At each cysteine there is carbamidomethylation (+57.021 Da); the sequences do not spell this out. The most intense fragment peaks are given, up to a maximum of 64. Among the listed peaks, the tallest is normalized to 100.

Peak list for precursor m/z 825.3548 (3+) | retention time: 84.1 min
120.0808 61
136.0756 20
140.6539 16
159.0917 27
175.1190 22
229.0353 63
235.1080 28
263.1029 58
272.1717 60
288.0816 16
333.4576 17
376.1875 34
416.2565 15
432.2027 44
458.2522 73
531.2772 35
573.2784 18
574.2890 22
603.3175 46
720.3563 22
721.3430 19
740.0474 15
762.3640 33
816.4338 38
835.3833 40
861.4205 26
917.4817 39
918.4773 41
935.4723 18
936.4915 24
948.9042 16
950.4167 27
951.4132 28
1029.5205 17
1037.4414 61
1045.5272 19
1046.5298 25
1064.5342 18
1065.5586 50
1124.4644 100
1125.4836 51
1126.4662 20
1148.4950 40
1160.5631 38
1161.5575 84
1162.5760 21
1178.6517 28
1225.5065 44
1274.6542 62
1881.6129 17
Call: FFHVSSGVDGDTTSSDDFDWPR
Est. probability: 0.99
Also possible: nothing close
Molecular formula: C109H148N28O39
Mass error: -1.3 ppm
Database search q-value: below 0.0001
Organism: Homo sapiens
Fragment annotation:
y1 175.1190
y2 272.1717
y3 458.2522
y4 573.2784
y5 720.3563
y6 835.3833
y7 950.4167
y8 1037.4414
y9 1124.4644
y10 1225.5065
b3 432.2027
b4 531.2772
b7 762.3640
b8 861.4205
b11 1148.4950
b18 2+ 951.4132
internal DF-CO 235.1080
internal DF 263.1029
internal DGD 288.0816
immonium F 120.0808
immonium W 159.0917

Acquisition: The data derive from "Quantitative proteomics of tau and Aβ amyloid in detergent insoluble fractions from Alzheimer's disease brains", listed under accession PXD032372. The specimen is from Homo sapiens. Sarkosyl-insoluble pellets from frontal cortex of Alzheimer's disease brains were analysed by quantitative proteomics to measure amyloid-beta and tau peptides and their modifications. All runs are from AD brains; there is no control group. Sample conditions: material: frontal cortex; clinical group: Alzheimer's disease. Protein cleavage by trypsin. Fragmentation was carried out by HCD, with Orbitrap Eclipse as the instrument.